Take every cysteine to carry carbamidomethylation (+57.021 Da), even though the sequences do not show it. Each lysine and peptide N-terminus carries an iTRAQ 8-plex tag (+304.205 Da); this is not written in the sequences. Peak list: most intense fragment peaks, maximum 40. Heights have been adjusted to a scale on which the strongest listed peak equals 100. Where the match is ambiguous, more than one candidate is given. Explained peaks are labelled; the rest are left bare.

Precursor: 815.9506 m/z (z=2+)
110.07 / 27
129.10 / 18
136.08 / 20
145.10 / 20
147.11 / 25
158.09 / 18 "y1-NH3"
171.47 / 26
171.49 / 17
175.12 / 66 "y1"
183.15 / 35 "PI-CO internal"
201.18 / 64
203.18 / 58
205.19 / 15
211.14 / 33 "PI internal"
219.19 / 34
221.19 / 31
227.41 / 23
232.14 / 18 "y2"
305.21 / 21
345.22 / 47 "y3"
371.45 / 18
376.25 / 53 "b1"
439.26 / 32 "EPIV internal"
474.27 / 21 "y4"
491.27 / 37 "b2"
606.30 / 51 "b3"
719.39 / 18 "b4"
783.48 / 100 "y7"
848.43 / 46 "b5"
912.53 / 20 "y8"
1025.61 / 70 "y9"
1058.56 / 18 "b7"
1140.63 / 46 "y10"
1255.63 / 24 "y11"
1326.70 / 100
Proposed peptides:
1) ADDLEPIVELGR	99%
Formula: C64[13C]7H119N18[15N]O24
Calculated mass: 1629.8881 Da
Precursor error: -0.9 ppm
Bond coverage: 10 of 11
Protein match: mitogen-activated protein kinase kinase (MAP2K6, A0A8C2RI15)
Residues: 129-140
Measured neutral mass: 1629.887 Da

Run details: Sampled organism(s): Capra hircus. Experimental condition: strain: Anhui white goat; material: ovary; itraq mix: prepubertal and pubertal ovaries. Digestion: trypsin. Instrument: Q Exactive HF.